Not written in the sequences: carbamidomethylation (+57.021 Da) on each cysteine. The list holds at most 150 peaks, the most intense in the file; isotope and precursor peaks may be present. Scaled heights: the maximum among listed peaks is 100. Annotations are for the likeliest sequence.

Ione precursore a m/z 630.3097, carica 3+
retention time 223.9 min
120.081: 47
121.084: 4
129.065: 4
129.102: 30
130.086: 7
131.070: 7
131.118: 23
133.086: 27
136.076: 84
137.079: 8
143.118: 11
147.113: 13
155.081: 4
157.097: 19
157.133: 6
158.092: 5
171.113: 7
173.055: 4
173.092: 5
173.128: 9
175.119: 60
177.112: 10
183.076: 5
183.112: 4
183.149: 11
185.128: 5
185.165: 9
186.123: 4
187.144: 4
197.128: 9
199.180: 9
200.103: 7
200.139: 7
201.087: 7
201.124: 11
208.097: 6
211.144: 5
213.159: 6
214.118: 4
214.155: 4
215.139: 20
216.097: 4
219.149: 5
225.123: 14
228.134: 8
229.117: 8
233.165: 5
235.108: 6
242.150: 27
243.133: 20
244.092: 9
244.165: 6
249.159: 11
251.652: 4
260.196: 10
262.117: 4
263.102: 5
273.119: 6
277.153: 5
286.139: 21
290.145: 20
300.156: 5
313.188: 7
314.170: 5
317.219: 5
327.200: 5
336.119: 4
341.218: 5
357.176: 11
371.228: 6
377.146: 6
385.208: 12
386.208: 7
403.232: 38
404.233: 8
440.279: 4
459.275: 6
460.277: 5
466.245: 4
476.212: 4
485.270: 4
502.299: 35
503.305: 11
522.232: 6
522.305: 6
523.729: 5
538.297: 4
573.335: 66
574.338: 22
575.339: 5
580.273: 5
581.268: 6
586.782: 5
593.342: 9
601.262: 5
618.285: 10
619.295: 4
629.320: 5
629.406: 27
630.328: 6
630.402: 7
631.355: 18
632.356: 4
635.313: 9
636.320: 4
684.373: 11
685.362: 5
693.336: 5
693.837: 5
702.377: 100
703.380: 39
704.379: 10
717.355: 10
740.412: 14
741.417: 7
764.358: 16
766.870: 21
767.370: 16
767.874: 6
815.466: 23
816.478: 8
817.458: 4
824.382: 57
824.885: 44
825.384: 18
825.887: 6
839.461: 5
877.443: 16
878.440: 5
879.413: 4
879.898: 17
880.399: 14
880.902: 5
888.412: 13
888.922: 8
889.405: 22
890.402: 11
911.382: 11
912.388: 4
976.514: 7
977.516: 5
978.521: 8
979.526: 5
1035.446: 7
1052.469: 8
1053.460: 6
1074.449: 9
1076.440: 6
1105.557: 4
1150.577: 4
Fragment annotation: 175.119: y1; 290.145: y2; 403.232: y3; 502.299: y4; 251.652: y4^2+; 573.335: y5; 702.377: y6; 815.466: y7; 978.521: y8; 586.782: y10^2+; 693.336: y12^2+; 766.870: y13^2+; 824.382: y14^2+; 888.412: y15^2+; 242.150: b2; 357.176: b3; 618.285: b5; 717.355: b6; 911.382: b8; 1074.449: b9; 158.092: y1-17; 273.119: y2-17; 485.270: y4-17; 684.373: y6-18; 879.413: y15-18^2+; 879.898: y15-17^2+; 225.123: b2-17; 601.262: b5-17; 214.155: a2; 129.102: internal-VG-28; 143.118: internal-AV-28; 157.097: internal-VG; 171.113: internal-AV; 173.092: internal-EA-28; 183.076: internal-EA-18; 185.165: internal-VL-28; 186.123: internal-NV-28; 201.087: internal-EA; 201.124: internal-LD-28; 213.159: internal-VL; 214.118: internal-NV; 215.139: internal-IE-28; 216.097: internal-QD-28; 229.117: internal-LD; 235.108: internal-DF-28; 243.133: internal-IE; 244.092: internal-QD; 249.159: internal-YI-28; 262.117: internal-FN; 263.102: internal-DF; 277.153: internal-YI; 300.156: internal-EAV; 314.170: internal-IEA; 377.146: internal-DFN; 476.212: internal-DFNV; 120.081: Imm-F; 136.076: Imm-Y; 121.084: Imm-F iso1; 137.079: Imm-Y iso1; 404.233: y3 iso1; 503.305: y4 iso1; 574.338: y5 iso1; 575.339: y5 iso2; 693.837: y12^2+ iso1; 703.380: y6 iso1; 704.379: y6 iso2; 767.370: y13^2+ iso1; 767.874: y13^2+ iso2; 824.885: y14^2+ iso1; 825.384: y14^2+ iso2; 825.887: y14^2+ iso3; 880.399: y15-17^2+ iso1; 880.902: y15-17^2+ iso2; 888.922: y15^2+ iso1; 912.388: b8 iso1; 979.526: y8 iso1
Best candidate: LQDFNVGDYIEAVLDR plus a sodium ion in place of a proton (+21.982 Da), site not determined, fairly confident, 90%
From protein: Glycogen phosphorylase, brain form (PYGB, P11216); Measured neutral mass: 1887.907 Da

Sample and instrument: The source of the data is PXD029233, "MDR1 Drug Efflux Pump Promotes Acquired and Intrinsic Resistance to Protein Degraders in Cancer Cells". The sample was sourced from Homo sapiens. Conditions of this sample: strain: SUM159; material: cancer cells; resistance: MZ1-resistant; extract: total proteome. The peptides come from proteins digested with trypsin. Frag. method: HCD.